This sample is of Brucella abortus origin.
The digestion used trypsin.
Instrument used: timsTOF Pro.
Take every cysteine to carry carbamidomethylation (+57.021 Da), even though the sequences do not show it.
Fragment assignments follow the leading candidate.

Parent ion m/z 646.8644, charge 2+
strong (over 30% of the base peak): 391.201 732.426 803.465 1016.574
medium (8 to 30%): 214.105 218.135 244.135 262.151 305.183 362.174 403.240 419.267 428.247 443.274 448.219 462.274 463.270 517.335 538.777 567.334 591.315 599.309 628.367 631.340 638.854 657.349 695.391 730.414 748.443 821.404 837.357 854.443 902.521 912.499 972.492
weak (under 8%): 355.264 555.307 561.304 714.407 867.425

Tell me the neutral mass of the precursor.
1291.714 Da; that is (m/z − 1.00728) times 2.

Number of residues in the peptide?
Peptide length = 12 residues.

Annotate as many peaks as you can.
305.18  y3
517.34  y5
732.43  y7
803.47  y8
1016.57  y10
391.20  b3
561.30  b5
628.37  y6-NH3

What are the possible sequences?
YINVASQVLTGK
Probability: 0.99
Also possible: nothing close